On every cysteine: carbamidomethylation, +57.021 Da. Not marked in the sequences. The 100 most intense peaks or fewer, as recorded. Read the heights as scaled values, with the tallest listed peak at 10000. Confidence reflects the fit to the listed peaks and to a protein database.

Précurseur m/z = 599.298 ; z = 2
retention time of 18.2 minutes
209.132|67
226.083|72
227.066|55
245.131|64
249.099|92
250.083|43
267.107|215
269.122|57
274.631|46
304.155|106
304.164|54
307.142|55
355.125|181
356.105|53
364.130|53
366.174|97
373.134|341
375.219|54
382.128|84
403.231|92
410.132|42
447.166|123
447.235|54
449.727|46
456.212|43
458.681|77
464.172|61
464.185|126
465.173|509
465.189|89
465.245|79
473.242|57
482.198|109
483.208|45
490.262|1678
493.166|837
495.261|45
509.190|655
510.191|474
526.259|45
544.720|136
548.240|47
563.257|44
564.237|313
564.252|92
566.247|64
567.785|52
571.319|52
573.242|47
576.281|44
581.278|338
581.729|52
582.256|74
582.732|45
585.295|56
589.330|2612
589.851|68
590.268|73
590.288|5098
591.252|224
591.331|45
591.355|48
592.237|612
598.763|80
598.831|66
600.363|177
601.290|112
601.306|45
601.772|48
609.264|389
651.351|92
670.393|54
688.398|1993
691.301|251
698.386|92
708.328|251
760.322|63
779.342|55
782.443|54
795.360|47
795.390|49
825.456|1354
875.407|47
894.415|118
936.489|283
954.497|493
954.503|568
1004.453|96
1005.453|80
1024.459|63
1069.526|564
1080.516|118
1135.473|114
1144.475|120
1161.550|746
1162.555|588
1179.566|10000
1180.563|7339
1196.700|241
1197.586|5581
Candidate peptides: {"QDEHVVSVER": "confident"}
Calculated monoisotopic mass: 1196.5786 Da; Explained intensity: 48%; Backbone bonds with an ion: 8 of 9; Taxon: Caulobacter vibrioides; Observed mass: 1196.581 Da; Peptide ends: one end was not made by the enzyme; Stretches of unproven order: E9-R10
Peak labels: 226.083 b2-H2O, 227.066 b2-NH3, 249.099 EH-H2O internal, 267.107 EH internal, 304.164 y2, 355.125 b3-H2O, 356.105 b3-NH3, 366.174 EHV internal, 373.134 b3, 403.231 y3, 465.245 EHVV internal, 490.262 y4, 493.166 b4-NH3, 526.259 y9-H2O++, 571.319 y5-H2O, 589.330 y5, 590.288 precursor-H2O++, 591.252 b5-H2O, 592.237 b5-NH3, 609.264 b5, 670.393 y6-H2O, 688.398 y6, 691.301 b6-NH3, 708.328 b6, 795.360 b7, 825.456 y7, 936.489 y8-H2O, 954.503 y8, 1069.526 y9, 1197.586 precursor

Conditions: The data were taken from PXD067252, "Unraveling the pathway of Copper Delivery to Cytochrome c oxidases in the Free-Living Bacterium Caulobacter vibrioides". The biological source of the sample is Caulobacter vibrioides NA1000. Conditions of this sample: strain: NA1000; material: whole cells. Cleavage enzyme: trypsin. The measurements were made on timsTOF Pro.